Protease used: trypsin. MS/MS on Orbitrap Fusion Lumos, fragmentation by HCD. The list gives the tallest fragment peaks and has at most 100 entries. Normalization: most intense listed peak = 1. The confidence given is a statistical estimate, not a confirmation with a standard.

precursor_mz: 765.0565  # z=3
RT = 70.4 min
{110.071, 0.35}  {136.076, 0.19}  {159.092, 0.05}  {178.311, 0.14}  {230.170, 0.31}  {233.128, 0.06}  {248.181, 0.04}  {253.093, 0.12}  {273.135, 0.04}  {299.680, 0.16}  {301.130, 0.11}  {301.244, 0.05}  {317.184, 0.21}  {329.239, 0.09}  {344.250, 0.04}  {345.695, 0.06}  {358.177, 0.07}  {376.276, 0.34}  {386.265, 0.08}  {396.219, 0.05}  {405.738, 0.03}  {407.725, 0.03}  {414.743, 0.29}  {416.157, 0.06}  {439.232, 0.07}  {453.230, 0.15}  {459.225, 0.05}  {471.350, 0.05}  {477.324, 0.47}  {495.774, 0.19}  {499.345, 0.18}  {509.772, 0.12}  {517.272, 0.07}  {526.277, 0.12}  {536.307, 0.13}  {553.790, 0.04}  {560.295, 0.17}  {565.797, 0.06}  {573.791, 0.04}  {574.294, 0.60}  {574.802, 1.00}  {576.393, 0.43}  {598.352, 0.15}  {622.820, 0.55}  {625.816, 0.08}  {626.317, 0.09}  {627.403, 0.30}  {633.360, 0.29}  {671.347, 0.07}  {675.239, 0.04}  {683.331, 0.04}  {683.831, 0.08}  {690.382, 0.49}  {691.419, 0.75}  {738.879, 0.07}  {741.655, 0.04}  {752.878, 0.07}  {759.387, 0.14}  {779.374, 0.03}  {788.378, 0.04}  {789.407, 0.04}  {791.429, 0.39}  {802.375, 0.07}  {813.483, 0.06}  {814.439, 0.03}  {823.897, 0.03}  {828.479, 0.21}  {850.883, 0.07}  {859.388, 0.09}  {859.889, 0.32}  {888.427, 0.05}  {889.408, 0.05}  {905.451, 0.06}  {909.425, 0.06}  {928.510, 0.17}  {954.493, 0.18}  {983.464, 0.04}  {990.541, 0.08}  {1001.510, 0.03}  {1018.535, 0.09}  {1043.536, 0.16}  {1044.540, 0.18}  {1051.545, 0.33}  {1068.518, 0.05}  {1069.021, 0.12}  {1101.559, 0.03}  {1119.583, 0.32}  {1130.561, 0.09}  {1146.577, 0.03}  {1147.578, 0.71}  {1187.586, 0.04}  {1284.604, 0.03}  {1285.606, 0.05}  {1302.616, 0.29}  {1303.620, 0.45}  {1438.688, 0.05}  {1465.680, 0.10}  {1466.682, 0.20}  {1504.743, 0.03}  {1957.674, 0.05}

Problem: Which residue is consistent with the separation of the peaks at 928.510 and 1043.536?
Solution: gap=115.026; residue=aspartate (D); residue mass=115.027

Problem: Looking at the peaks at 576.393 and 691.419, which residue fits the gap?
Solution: For a gap of 115.026, the match is aspartate (D), with residue mass 115.027.

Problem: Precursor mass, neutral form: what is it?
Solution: From (m/z − 1.00728) × 3 we get 2292.148 Da.

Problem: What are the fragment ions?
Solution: 691.419 y4 | 477.324 y2 | 1303.620 b10 iso1 | 576.393 y3 | 110.071 imm. H | 376.276 y1 | 230.170 cleaved tag | 627.403 b4 | 1302.616 b10 | 414.743 y5(2+) | 828.479 y5 | 136.076 imm. Y | 1044.540 b7 iso1 | 499.345 b3 | 928.510 b6 | 1043.536 b7 | 759.387 parent-NH3(3+) | 1465.680 b11 | 329.239 b1 | 859.388 b13(2+) | 626.317 y9(2+) iso1 | 386.265 b2 | 625.816 y9(2+) | 813.483 b5 | 416.157 internal DYH | 159.092 imm. W | 301.244 a1 | 471.350 a3 | 1285.606 b10-H2O iso1 | 683.331 y10(2+) | 553.790 y7(2+) | 1187.586 b9 | 1284.604 b10-H2O | 405.738 y5-H2O(2+)

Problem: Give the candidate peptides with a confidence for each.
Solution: [+229.1629]-VGIQWDDGSDYHDVTK[+229.1629]
Posterior probability: 99%
Competing matches: -

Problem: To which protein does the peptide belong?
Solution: Jacalin-related lectin 11 (JAL11, Q5XF82), residues 12 to 27 (shared; other genes: 3).